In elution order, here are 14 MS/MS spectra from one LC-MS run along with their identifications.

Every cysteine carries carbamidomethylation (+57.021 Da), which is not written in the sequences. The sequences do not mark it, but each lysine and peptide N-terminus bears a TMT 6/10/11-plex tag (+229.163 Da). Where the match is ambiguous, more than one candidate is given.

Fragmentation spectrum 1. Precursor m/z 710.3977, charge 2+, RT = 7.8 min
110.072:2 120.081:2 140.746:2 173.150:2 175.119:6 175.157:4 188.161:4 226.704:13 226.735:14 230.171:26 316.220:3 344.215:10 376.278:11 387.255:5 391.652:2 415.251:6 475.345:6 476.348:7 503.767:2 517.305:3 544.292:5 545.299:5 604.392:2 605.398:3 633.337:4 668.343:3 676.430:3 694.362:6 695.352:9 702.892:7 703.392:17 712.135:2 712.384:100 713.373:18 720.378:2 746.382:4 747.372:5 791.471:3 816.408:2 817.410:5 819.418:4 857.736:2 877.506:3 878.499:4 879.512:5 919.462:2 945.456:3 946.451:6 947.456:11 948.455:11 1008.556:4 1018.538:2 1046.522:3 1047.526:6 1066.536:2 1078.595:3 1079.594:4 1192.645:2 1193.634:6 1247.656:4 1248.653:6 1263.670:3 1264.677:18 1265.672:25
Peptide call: NAESNAEVK (90%)
Theoretical neutral mass: 1418.7771 Da
Stretches of unproven order: S4-A6
Assignments: 230.171: cleaved tag; 316.220: a1; 344.215: b1; 376.278: y1; 387.255: a2; 415.251: b2; 475.345: y2; 544.292: b3; 604.392: y3; 816.408: b6; 945.456: b7

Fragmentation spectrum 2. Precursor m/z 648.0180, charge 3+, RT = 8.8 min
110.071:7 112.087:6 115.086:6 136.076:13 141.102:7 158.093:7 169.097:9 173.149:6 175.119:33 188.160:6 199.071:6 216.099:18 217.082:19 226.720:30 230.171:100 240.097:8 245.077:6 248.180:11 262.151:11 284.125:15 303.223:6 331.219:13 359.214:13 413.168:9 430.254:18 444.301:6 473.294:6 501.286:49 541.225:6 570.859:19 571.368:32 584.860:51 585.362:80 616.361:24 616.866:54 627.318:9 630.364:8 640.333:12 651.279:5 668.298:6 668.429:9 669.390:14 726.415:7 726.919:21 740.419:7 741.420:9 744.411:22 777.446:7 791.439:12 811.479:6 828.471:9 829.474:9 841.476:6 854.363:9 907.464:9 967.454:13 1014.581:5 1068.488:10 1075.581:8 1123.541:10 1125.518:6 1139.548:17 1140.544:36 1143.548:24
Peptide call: EAAPAAAKPADEQQS (99%)
Theoretical neutral mass: 1941.0209 Da
Stretches of unproven order: P4-A5, P9-D11, E12-S15
Assignments: 216.099: y2-18; 217.082: y2-17; 230.171: cleaved tag; 284.125: PAD internal; 331.219: a1; 359.214: b1; 413.168: PADE internal; 430.254: b2; 473.294: a3; 501.286: b3; 541.225: PADEQ internal; 584.860: b8^2; 668.429: PAAAK internal; 669.390: b5; 726.415: b11^2; 740.419: b6; 811.479: b7

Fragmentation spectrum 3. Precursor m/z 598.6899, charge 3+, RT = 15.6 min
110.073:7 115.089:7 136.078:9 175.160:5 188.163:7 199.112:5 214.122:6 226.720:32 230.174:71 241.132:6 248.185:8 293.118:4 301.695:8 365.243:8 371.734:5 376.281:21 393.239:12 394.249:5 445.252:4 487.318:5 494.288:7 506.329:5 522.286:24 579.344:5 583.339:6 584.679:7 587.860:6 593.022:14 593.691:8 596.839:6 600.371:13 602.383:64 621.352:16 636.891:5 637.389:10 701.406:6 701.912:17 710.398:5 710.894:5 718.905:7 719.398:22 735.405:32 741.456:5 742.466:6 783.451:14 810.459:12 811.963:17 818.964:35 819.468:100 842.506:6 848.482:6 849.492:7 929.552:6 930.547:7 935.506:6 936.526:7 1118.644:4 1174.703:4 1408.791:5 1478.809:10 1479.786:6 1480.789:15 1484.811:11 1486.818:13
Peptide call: YEVNLSTRPEK (99%)
Theoretical neutral mass: 1793.0089 Da
Stretches of unproven order: T7-R8, P9-E10
Assignments: 136.078: immonium Y; 230.174: cleaved tag; 301.695: y3^2; 365.243: a1; 376.281: y1; 393.239: b1; 394.249: b1 M+1; 487.318: y2-18; 494.288: a2; 522.286: b2; 593.022: prec-17^3; 596.839: b8^2; 602.383: y3; 621.352: b3; 636.891: y9^2; 701.406: y10^2; 735.405: b4; 741.456: y4-17; 842.506: y5-17; 848.482: b5; 929.552: y6-17; 935.506: b6

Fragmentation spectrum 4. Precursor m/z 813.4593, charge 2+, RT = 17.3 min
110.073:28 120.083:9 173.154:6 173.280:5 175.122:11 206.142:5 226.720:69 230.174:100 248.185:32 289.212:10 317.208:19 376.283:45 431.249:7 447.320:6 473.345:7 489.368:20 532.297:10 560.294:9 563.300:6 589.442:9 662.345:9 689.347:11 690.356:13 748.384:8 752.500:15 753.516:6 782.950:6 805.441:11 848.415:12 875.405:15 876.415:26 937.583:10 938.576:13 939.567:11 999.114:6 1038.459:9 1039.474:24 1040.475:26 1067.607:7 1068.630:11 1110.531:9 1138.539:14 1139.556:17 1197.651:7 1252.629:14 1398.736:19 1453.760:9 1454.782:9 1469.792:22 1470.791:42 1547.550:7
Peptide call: SNEEGEYVLK (99%)
Theoretical neutral mass: 1624.8714 Da
Stretches of unproven order: G5-E6
Assignments: 230.174: cleaved tag; 289.212: a1; 317.208: b1; 376.283: y1; 431.249: b2; 489.368: y2; 532.297: a3; 560.294: b3; 689.347: b4; 875.405: b6; 937.583: y6; 1038.459: b7

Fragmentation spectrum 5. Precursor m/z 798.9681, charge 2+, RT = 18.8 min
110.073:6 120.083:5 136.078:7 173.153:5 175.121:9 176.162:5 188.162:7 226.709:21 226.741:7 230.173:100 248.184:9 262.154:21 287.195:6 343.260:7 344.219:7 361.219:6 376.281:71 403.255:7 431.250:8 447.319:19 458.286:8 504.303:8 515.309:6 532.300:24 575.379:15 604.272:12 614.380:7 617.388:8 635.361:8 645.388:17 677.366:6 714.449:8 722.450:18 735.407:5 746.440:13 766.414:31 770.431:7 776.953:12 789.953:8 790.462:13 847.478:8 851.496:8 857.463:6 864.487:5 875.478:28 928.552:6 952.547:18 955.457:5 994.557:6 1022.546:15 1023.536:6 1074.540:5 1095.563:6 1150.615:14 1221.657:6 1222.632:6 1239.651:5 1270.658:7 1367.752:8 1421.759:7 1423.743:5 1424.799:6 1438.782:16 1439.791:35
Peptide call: GGSTITEFQAK (99%)
Theoretical neutral mass: 1595.8925 Da
Stretches of unproven order: none
Assignments: 120.083: immonium F; 230.173: cleaved tag; 287.195: b1; 344.219: b2; 376.281: y1; 403.255: a3; 431.250: b3; 447.319: y2; 504.303: a4; 532.300: b4; 575.379: y3; 617.388: a5; 645.388: b5; 722.450: y4; 746.440: b6; 789.953: prec-18^2; 790.462: prec-17^2; 847.478: a7; 851.496: y5; 857.463: b7-18; 875.478: b7; 952.547: y6; 994.557: a8; 1022.546: b8; 1023.536: b8 M+1; 1150.615: b9; 1221.657: b10

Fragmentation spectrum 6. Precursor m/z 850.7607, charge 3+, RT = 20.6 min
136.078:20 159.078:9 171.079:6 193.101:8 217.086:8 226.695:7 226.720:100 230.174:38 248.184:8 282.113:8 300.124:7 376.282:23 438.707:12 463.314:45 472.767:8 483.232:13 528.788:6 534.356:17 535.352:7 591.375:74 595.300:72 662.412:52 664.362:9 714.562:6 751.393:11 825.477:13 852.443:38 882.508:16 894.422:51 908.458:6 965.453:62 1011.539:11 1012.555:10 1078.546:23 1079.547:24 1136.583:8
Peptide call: SYDPSDAIGTSSEEGYAGASK (99%)
Theoretical neutral mass: 2549.2175 Da
Stretches of unproven order: S1-D3, P4-D6, G9-E13
Assignments: 136.078: immonium Y; 159.078: GT internal; 217.086: SE internal; 230.174: cleaved tag; 282.113: DPS-18 internal; 300.124: DPS internal; 376.282: y1; 463.314: y2; 534.356: y3; 535.352: y3 M+1; 591.375: y4; 595.300: b3; 662.412: y5; 825.477: y6; 882.508: y7; 894.422: b6; 965.453: b7; 1011.539: y8; 1012.555: y8 M+1; 1078.546: b8; 1079.547: b8 M+1

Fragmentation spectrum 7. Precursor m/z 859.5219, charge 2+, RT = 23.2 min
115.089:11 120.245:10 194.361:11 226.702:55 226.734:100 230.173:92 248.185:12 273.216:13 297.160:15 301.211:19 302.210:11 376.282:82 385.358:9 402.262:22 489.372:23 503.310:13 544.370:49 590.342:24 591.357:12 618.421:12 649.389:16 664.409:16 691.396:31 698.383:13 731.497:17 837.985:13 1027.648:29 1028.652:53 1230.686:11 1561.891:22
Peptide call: ATTSTPQALELK (99%)
Theoretical neutral mass: 1717.0027 Da
Stretches of unproven order: P6-A8
Assignments: 230.173: cleaved tag; 273.216: a1; 297.160: PQA internal; 301.211: b1; 376.282: y1; 402.262: b2; 489.372: y2; 503.310: b3; 590.342: b4; 618.421: y3; 691.396: b5; 731.497: y4; 1027.648: y7

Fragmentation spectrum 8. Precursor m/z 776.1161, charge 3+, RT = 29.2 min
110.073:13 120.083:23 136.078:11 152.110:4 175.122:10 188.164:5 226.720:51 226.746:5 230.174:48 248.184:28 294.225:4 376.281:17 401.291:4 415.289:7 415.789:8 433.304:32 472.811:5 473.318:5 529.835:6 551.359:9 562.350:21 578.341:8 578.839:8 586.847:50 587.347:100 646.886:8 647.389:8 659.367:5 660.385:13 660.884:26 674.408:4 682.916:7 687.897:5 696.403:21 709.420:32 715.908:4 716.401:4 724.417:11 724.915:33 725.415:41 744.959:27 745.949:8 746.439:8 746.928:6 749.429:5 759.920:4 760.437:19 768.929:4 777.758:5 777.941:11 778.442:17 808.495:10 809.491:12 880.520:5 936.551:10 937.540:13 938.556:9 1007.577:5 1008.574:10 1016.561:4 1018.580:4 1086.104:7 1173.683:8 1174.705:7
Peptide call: KLENNDFAGAVFEGK (99%)
Theoretical neutral mass: 2325.2937 Da
Stretches of unproven order: L2-E3, N4-D6
Assignments: 120.083: immonium F; 230.174: cleaved tag; 294.225: b1^2; 376.281: y1; 415.289: b3^2; 433.304: y2; 562.350: y3; 578.341: b6-17^2; 578.839: b6-17^2 M+1; 586.847: b6^2; 660.385: b7^2; 709.420: y4; 715.908: b9-17^2; 716.401: b9-17^2 M+1; 724.417: b9^2; 759.920: b10^2; 808.495: y5; 936.551: y7; 1007.577: y8

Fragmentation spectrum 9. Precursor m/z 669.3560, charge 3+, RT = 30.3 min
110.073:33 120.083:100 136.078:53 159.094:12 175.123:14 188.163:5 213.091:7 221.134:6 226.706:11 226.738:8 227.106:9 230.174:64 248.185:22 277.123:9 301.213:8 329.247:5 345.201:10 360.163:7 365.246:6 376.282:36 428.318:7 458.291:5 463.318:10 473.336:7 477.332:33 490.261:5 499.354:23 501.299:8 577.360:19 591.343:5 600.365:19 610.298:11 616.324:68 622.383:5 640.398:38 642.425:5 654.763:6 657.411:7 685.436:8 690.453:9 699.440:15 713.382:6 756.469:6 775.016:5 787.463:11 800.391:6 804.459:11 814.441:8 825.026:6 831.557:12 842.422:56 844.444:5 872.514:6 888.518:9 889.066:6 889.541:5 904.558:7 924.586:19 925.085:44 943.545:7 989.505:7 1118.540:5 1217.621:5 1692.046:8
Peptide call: AAEDPEFETFYTK (99%)
Theoretical neutral mass: 2005.0086 Da
Stretches of unproven order: A2-E3
Assignments: 120.083: immonium F; 136.078: immonium Y; 213.091: DP internal; 227.106: PE internal; 230.174: cleaved tag; 277.123: EF internal; 301.213: b1; 376.282: y1; 477.332: y2; 501.299: b3; 616.324: b4; 622.383: y3-18; 640.398: y3; 713.382: b5; 787.463: y4; 842.422: b6; 888.518: y5; 989.505: b7; 1118.540: b8

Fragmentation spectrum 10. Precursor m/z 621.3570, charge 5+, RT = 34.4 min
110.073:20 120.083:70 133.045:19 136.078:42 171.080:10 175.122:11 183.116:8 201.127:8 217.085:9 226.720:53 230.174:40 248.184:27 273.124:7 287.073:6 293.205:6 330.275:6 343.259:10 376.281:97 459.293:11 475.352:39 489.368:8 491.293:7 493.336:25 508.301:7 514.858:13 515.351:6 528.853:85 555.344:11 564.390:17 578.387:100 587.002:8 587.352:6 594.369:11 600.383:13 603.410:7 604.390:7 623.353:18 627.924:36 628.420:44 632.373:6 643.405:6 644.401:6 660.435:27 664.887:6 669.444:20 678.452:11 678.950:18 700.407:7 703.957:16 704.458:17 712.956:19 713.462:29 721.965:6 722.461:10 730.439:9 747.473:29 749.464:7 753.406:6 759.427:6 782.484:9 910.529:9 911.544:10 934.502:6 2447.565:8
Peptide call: VKPTTAVVTSLGGFDTCYSGQVK (99%)
Theoretical neutral mass: 3101.7040 Da
Stretches of unproven order: V1-T5, L11-C17
Assignments: 120.083: immonium F; 133.045: immonium C(cam); 136.078: immonium Y; 183.116: VT-18 internal; 201.127: VT internal; 217.085: DT internal; 230.174: cleaved tag; 273.124: SGQ internal; 376.281: y1; 475.352: y2; 493.336: b5^2; 528.853: b6^2; 578.387: b7^2; 603.410: y3; 627.924: b8^2; 628.420: b8^2 M+1; 643.405: y4-17; 660.435: y4; 669.444: b9-18^2; 678.452: b9^2; 678.950: b9^2 M+1; 712.956: b10-18^2; 713.462: b10-18^2 M+1; 721.965: b10^2; 722.461: b10^2 M+1; 730.439: y5-17; 747.473: y5; 910.529: y6; 911.544: y6 M+1

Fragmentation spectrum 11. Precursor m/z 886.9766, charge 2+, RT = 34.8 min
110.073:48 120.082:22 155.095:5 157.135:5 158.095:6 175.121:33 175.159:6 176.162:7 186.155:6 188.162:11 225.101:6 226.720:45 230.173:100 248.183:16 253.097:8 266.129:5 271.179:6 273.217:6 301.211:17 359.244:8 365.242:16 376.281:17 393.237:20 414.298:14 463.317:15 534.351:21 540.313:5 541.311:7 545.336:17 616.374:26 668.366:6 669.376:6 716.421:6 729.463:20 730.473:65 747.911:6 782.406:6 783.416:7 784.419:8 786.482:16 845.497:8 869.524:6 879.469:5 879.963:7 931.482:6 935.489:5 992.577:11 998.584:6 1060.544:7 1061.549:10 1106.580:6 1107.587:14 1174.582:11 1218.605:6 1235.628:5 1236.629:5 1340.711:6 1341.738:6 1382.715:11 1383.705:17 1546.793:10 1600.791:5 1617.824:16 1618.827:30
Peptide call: YFQGGFENLEAIR (90%)
Theoretical neutral mass: 1771.9096 Da
Stretches of unproven order: F6-E10, A11-I12
Assignments: 120.082: immonium F; 158.095: y1-17; 175.121: y1; 230.173: cleaved tag; 271.179: y2-17; 359.244: y3; 365.242: a1; 393.237: b1; 540.313: b2; 668.366: b3; 782.406: b5

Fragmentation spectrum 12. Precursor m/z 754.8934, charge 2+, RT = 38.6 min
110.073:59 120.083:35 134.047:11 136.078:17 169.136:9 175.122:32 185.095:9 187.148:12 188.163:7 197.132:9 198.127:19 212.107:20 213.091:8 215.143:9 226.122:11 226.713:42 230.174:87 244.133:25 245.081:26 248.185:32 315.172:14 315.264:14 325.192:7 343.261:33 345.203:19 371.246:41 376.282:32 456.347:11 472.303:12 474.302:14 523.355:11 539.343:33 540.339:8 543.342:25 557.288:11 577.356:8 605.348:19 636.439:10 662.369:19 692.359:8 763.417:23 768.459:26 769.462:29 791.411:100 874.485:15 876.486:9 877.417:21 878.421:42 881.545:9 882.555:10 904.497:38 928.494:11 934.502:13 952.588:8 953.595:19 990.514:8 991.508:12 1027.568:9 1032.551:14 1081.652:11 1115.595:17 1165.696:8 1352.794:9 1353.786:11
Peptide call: IMMGEIQTIED (99%)
Theoretical neutral mass: 1507.7465 Da
Stretches of unproven order: T8-E10
Assignments: 134.047: y1; 230.174: cleaved tag; 245.081: y2-18; 315.264: a1; 343.261: b1; 474.302: b2; 577.356: a3; 605.348: b3; 662.369: b4; 763.417: a5; 791.411: b5; 904.497: b6; 1032.551: b7; 1115.595: b8-18

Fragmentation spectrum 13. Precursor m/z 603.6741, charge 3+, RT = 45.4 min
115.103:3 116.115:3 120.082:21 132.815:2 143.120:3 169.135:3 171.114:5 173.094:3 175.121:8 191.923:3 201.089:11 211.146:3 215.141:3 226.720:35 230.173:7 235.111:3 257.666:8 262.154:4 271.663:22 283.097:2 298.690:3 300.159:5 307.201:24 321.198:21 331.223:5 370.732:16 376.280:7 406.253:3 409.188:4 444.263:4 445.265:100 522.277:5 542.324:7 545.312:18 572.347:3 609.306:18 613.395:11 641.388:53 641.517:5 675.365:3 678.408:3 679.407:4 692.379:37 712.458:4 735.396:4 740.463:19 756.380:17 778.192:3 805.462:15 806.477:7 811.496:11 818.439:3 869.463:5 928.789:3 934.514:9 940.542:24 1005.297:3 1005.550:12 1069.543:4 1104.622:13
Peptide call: TNPVVAEIFSLM(ox)SR (99%)
Theoretical neutral mass: 1807.9705 Da
Stretches of unproven order: none
Assignments: 120.082: immonium F; 143.120: VA-28 internal; 171.114: VA internal; 173.094: AE-28 internal; 175.121: y1; 201.089: AE internal; 230.173: cleaved tag; 235.111: FS internal; 262.154: y2; 300.159: VAE internal; 331.223: b1; 409.188: y3; 445.265: b2; 522.277: y4; 542.324: b3; 545.312: y5-64; 609.306: y5; 613.395: a4; 641.388: b4; 692.379: y6-64; 712.458: a5; 740.463: b5; 756.380: y6; 805.462: y7-64; 806.477: y7-64 M+1; 811.496: b6; 869.463: y7; 934.514: y8-64; 940.542: b7; 1005.550: y9-64; 1069.543: y9; 1104.622: y10-64

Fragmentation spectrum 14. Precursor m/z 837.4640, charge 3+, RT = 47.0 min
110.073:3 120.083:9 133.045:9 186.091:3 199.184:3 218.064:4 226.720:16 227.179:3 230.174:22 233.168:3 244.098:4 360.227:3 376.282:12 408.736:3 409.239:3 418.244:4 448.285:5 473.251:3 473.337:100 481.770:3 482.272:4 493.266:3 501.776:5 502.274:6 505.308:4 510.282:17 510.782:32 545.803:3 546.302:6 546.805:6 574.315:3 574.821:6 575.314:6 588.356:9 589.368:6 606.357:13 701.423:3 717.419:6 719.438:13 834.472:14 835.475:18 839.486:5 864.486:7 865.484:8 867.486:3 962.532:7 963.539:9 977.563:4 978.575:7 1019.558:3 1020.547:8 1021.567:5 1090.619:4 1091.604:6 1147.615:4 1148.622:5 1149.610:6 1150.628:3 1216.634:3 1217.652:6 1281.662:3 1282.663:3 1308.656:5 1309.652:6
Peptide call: FAGTLDQGAGCLIIFEDPK (99%)
Theoretical neutral mass: 2509.3292 Da
Stretches of unproven order: F1-A2, A9-G10, C11-I13
Assignments: 120.083: immonium F; 133.045: immonium C(cam); 186.091: QG internal; 199.184: LI-28 internal; 218.064: GC internal; 227.179: LI internal; 230.174: cleaved tag; 244.098: DQ internal; 376.282: y1; 448.285: b2; 473.337: y2; 505.308: b3; 588.356: y3; 589.368: y3 M+1; 606.357: b4; 701.423: b5-18; 717.419: y4; 719.438: b5; 834.472: b6; 864.486: y5; 865.484: y5 M+1; 962.532: b7; 977.563: y6; 1019.558: b8; 1147.615: b10; 1148.622: b10 M+1; 1149.610: b10 M+2; 1150.628: b10 M+3

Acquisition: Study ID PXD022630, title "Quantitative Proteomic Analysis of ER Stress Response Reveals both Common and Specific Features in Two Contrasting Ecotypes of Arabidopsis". The sample is from Arabidopsis thaliana. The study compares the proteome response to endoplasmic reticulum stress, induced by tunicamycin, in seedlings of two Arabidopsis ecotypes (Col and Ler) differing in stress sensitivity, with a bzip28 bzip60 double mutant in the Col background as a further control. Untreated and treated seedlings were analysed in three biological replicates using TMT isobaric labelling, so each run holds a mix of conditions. Digestion: trypsin. MS2 spectra: HCD, acquired on Q Exactive.